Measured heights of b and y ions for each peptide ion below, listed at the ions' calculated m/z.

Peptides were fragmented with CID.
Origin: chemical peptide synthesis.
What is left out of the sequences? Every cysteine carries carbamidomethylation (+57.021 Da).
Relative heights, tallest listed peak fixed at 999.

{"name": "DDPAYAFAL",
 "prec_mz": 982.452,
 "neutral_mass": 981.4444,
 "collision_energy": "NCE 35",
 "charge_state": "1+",
 "Mz": [851.357, 780.320, 633.251, 752.398, 562.214, 584.308],
 "rel": [999, 689, 200, 130, 60, 40],
 "assignment": ["b8", "b7", "b6", "y7", "b5", "y5"]}

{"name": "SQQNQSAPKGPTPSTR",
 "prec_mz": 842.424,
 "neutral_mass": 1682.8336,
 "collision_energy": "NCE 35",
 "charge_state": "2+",
 "Mz": [940.521, 715.373, 1098.590, 1011.558, 460.251, 658.352, 734.879, 744.327, 670.849, 1340.692, 586.258, 1026.496, 1224.597, 1226.649, 458.199, 673.290, 798.908, 344.156, 969.475, 1468.750, 1509.729, 561.299],
 "rel": [999, 609, 270, 190, 150, 150, 140, 120, 110, 60, 50, 50, 50, 50, 30, 30, 30, 20, 20, 20, 20, 10],
 "assignment": ["y9", "y7", "y11", "y10", "y4", "y6", "y14 2+", "b7", "y13 2+", "y13", "b5", "b10", "b12", "y12", "b4", "b6", "y15 2+", "b3", "b9", "y14", "b15", "y5"]}

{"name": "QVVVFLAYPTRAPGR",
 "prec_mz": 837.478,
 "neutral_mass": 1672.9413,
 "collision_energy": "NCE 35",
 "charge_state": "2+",
 "Mz": [754.432, 773.449, 723.914, 556.331, 1101.616, 1345.763, 917.495, 988.532, 329.193, 400.230, 573.340, 1499.837, 674.380, 1248.685, 1274.726, 757.461, 327.203, 1347.753, 459.251, 624.846, 426.271, 920.524, 686.424, 551.312, 494.770, 750.422, 657.379, 1446.822, 377.720, 673.385, 1118.625, 1545.890],
 "rel": [999, 914, 850, 723, 701, 701, 659, 659, 510, 489, 489, 446, 425, 425, 425, 404, 383, 298, 276, 255, 213, 213, 191, 170, 149, 128, 85, 85, 42, 42, 42, 42],
 "assignment": ["y7", "y14 2+", "y13 2+", "y5", "y10", "b12", "y8", "y9", "y3", "y4", "b5", "b14", "y12 2+", "y11", "b11", "b7", "b3", "y12", "y8 2+", "y11 2+", "b4", "b8", "b6", "y10 2+", "y9 2+", "b14 2+", "y6", "y13", "y7 2+", "b12 2+", "b10", "y14"]}

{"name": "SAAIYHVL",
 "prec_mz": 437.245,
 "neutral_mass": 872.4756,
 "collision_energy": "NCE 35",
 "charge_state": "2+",
 "Mz": [531.293, 715.414, 343.198, 644.377, 230.114, 159.076, 358.211, 742.388, 231.170, 368.229, 371.698, 643.320, 132.102, 393.729, 506.261],
 "rel": [999, 999, 430, 430, 340, 320, 260, 90, 60, 60, 60, 50, 30, 30, 30],
 "assignment": ["y4", "y6", "b4", "y5", "b3", "b2", "y6 2+", "b7", "y2", "y3", "b7 2+", "b6", "y1", "y7 2+", "b5"]}

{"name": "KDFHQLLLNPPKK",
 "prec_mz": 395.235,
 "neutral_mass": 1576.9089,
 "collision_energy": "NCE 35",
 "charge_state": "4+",
 "Mz": [483.945, 469.313, 461.808, 235.160, 445.603, 405.266, 441.745, 498.287, 528.257, 555.309, 372.261, 350.894, 583.356, 328.661, 348.724, 264.632, 696.440, 385.203, 292.182, 525.837, 594.367, 147.113, 244.129, 270.513, 275.208, 477.942, 809.524, 257.138, 656.315, 769.399],
 "rel": [999, 597, 363, 337, 311, 285, 246, 234, 221, 221, 208, 182, 182, 156, 130, 117, 104, 91, 78, 52, 39, 26, 26, 26, 26, 26, 26, 13, 13, 13],
 "assignment": ["y12 3+", "y4", "y8 2+", "y4 2+", "y11 3+", "y7 2+", "b7 2+", "b8 2+", "b4", "b9 2+", "y3", "y9 3+", "y5", "b5 2+", "y6 2+", "b4 2+", "y6", "b6 2+", "y5 2+", "y9 2+", "y10 2+", "y1", "b2", "y7 3+", "y2", "b12 3+", "y7", "b6 3+", "b5", "b6"]}

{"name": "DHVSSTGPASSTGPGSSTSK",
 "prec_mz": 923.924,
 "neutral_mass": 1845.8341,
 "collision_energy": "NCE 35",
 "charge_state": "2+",
 "Mz": [1220.575, 1495.687, 1163.554, 866.411, 720.352, 995.464, 663.331, 1408.655, 1321.623, 852.385, 821.400, 908.432, 1594.755, 684.295, 352.162, 1184.518, 1127.496, 797.881, 627.273, 939.417, 1425.624, 439.194, 704.831, 1026.449, 1512.656, 335.193, 422.225, 566.278, 610.791, 850.872, 1281.571, 1066.501, 1338.592, 1613.704, 807.356, 509.257, 533.754, 582.281, 641.289, 661.315, 756.832, 781.348],
 "rel": [999, 759, 699, 529, 500, 400, 390, 380, 320, 300, 260, 260, 260, 240, 180, 170, 160, 130, 120, 120, 110, 80, 80, 70, 70, 60, 60, 60, 60, 60, 60, 40, 40, 40, 30, 20, 20, 20, 20, 20, 20, 20],
 "assignment": ["y14", "y17", "y13", "y19 2+", "y8", "y11", "y7", "y16", "y15", "b9", "y9", "y10", "y18", "b7", "b3", "b13", "b12", "y18 2+", "b6", "b10", "b16", "b4", "y16 2+", "b11", "b17", "y3", "y4", "y6", "y14 2+", "b19 2+", "b14", "y12", "b15", "b18", "b18 2+", "y5", "y12 2+", "y13 2+", "b14 2+", "y15 2+", "b17 2+", "b8"]}

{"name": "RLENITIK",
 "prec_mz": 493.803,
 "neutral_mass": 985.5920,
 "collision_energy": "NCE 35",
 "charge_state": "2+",
 "Mz": [840.494, 727.410, 626.362, 513.278, 260.197, 364.208, 361.245, 147.113, 399.235, 588.372, 830.498, 717.414, 270.192, 474.329, 415.753, 420.751, 313.685],
 "rel": [999, 969, 450, 290, 280, 220, 210, 180, 170, 120, 60, 50, 40, 40, 30, 30, 20],
 "assignment": ["b7", "b6", "b5", "b4", "y2", "b6 2+", "y3", "y1", "b3", "y5", "y7", "y6", "b2", "y4", "y7 2+", "b7 2+", "b5 2+"]}

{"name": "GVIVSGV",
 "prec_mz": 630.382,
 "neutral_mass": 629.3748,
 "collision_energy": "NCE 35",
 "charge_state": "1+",
 "Mz": [456.282, 513.303, 369.250, 270.181, 361.208, 474.292, 262.140],
 "rel": [999, 909, 759, 460, 430, 190, 50],
 "assignment": ["b5", "b6", "b4", "b3", "y4", "y5", "y3"]}

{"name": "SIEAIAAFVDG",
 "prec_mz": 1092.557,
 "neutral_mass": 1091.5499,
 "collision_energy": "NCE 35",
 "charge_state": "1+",
 "Mz": [902.498, 1017.525, 803.430, 656.361, 585.324, 579.277, 692.361, 508.240, 763.398, 401.203, 514.287],
 "rel": [999, 589, 579, 230, 80, 50, 30, 20, 20, 10, 10],
 "assignment": ["b9", "b10", "b8", "b7", "b6", "y6", "y7", "y5", "y8", "b4", "b5"]}

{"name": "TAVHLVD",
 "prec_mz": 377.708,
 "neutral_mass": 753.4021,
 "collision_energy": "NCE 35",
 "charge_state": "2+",
 "Mz": [621.372, 582.325, 311.190, 134.045, 173.092, 522.303, 233.113, 483.256, 409.219, 653.362, 346.197, 261.655, 272.160, 242.132, 327.184],
 "rel": [999, 789, 410, 370, 310, 170, 70, 60, 50, 50, 30, 20, 20, 10, 10],
 "assignment": ["b6", "y5", "b6 2+", "y1", "b2", "b5", "y2", "y4", "b4", "y6", "y3", "b5 2+", "b3", "y4 2+", "y6 2+"]}

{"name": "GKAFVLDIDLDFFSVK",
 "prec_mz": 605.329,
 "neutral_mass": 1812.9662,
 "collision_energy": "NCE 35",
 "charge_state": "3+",
 "Mz": [742.377, 480.282, 970.488, 627.350, 594.319, 731.409, 855.461, 536.805, 428.234, 959.520, 333.213, 542.290, 741.387, 503.298, 844.493, 616.382, 667.853, 485.748, 656.345, 834.438, 422.750, 705.879, 784.903, 404.229, 186.124, 246.181, 314.179, 779.414, 814.932, 366.208, 1083.572, 308.694, 371.692, 599.803, 878.980, 1072.604, 1198.599],
 "rel": [999, 549, 480, 430, 420, 370, 330, 310, 260, 260, 230, 230, 210, 200, 200, 190, 190, 170, 160, 140, 100, 80, 80, 60, 40, 40, 40, 40, 40, 30, 30, 20, 20, 20, 20, 20, 20],
 "assignment": ["y6", "y4", "y8", "y5", "b11 2+", "b7", "y7", "b10 2+", "y7 2+", "b9", "y3", "y9 2+", "b13 2+", "b5", "b8", "b6", "b12 2+", "y8 2+", "y11 2+", "b15 2+", "b8 2+", "y12 2+", "b14 2+", "b4", "b2", "y2", "y5 2+", "y13 2+", "y14 2+", "b7 2+", "y9", "b6 2+", "y6 2+", "y10 2+", "y15 2+", "b10", "y10"]}

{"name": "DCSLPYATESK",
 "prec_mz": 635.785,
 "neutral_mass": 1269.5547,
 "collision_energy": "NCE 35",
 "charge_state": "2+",
 "Mz": [795.388, 995.504, 276.065, 908.382, 476.181, 363.097, 464.235, 535.272, 807.334, 234.145, 398.198, 578.271, 698.336, 736.297, 1037.424],
 "rel": [999, 260, 110, 110, 100, 90, 50, 30, 30, 20, 20, 20, 20, 10, 10],
 "assignment": ["y7", "y9", "b2", "b8", "b4", "b3", "y4", "y5", "b7", "y2", "y7 2+", "y10 2+", "y6", "b6", "b9"]}

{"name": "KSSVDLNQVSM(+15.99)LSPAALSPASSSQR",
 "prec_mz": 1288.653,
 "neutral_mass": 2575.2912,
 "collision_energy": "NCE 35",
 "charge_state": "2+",
 "Mz": [1258.639, 1171.607, 819.396, 732.363, 932.480, 1003.517, 1605.790, 971.516, 1405.699, 1371.723, 517.262, 1318.667, 564.274, 872.447, 1058.548, 1518.758, 1704.859, 1757.910, 1844.942, 630.346, 744.389, 1224.605, 1573.789, 1644.826],
 "rel": [999, 843, 531, 468, 187, 187, 187, 156, 156, 125, 94, 94, 62, 62, 62, 62, 62, 62, 62, 31, 31, 31, 31, 31],
 "assignment": ["y13", "y12", "y8", "y7", "y9", "y10", "y16", "b9", "b13", "y14", "b5", "b12", "y5", "b8", "b10", "y15", "y17", "b17", "b18", "b6", "b7", "y24 2+", "b15", "b16"]}